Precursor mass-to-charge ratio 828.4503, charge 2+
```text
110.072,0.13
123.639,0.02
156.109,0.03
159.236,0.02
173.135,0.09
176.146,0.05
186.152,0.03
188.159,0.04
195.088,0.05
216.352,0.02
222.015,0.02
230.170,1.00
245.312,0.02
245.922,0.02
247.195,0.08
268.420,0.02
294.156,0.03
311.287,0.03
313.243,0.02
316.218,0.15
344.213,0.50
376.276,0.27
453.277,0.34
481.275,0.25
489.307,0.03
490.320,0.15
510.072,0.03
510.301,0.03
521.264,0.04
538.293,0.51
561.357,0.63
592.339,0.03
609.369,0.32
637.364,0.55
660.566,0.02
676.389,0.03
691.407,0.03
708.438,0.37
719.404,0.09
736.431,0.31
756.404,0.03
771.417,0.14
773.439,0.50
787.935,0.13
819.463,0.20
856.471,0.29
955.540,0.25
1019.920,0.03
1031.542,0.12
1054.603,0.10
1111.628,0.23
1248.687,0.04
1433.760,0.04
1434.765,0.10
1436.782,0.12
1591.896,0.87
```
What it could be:
1) (+229.16)-NHGVVM(+15.99)PDANK(+229.16) - very high
Mods: a TMT 6/10/11-plex tag on the N-terminus, oxidation on M6 and a TMT 6/10/11-plex tag on K11; Molecular formula: C65[13C]8H120N18[15N]2O21S; Error: -0.4 ppm; Bonds covered: 10 of 10; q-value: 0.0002; Source protein: Methylmalonate-semialdehyde/malonate-semialdehyde dehydrogenase [acylating], mitochondrial (ALDH6A1, Q02252); Position in protein: 288-298; Protein's organism: Homo sapiens; Order not shown by the fragments: none
Marked peaks: 230.170 intact tag | 561.357 y3 | 637.364 b4 | 538.293 b3 | 773.439 y5 | 344.213 b1 | 708.438 a5 | 453.277 a2 | 609.369 a4 | 736.431 b5 | 856.471 y6-CH4SO | 376.276 y1 | 481.275 b2 | 955.540 y7-CH4SO | 1111.628 y9-CH4SO | 316.218 a1 | 490.320 y2 | 110.072 imm. H | 1031.542 b8-CH4SO | 719.404 b5-NH3 | 195.088 int. HG | 1248.687 y10-CH4SO | 521.264 b3-NH3 | 676.389 y4 | 294.156 int. HGV | 510.301 a3 | 756.404 y5-NH3

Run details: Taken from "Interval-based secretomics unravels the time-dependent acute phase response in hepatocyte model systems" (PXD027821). Sample: Homo sapiens. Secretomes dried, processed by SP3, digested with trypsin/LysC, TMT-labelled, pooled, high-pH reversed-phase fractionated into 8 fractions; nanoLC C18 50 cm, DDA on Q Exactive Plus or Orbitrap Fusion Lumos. Sample details: material: secretome (cell culture supernatant). Peptides were generated by digestion with trypsin.